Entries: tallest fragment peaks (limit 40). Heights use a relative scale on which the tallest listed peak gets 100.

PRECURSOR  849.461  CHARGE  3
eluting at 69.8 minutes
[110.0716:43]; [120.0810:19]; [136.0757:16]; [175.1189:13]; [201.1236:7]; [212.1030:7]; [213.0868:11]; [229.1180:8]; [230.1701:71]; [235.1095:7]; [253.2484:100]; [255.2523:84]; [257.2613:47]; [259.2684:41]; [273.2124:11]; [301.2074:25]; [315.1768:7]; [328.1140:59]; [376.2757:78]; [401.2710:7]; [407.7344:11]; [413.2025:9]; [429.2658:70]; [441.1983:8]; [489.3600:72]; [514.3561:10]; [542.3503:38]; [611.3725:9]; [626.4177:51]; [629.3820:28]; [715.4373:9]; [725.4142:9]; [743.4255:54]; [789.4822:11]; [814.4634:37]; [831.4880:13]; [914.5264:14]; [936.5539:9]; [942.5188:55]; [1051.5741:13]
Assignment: [TMT6plex]-AQISNAQPDDLIDFYHLK[TMT6plex] (0.99)
Mods: a TMT 6/10/11-plex tag on the N-terminus and a TMT 6/10/11-plex tag on K18
Chemical formula: C110[13C]8H182N26[15N]2O34
Calculated mass: 2545.3582 Da
Matched intensity: 71%
Bond coverage: 13 of 17
Protein: Coatomer subunit beta (KIW84_076892, A0A9D4VXQ5)
Organism: Pisum sativum
Order not shown by the fragments: P8-I12
Explained peaks:
y1 376.2757
y2 489.3600
y3 626.4177
y4 789.4822
y5 936.5539
y6 1051.5741
b1 301.2074
b2 429.2658
b3 542.3503
b4 629.3820
b5 743.4255
b6 814.4634
b7 942.5188
b4-18 611.3725
b5-18 725.4142
a1 273.2124
a2 401.2710
a3 514.3561
a7 914.5264
int IS 201.1236
int PD 213.0868
int DL 229.1180
int PDD 328.1140
int PDDL 441.1983
imm. H 110.0716
imm. F 120.0810
imm. Y 136.0757
cleaved tag 230.1701

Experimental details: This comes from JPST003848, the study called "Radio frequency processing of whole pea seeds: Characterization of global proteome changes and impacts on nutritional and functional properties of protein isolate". Derived from Lathyrus oleraceus subsp. oleraceus. Sample details: material: seed protein isolate. The peptides result from digestion with trypsin. MS used: Q Exactive.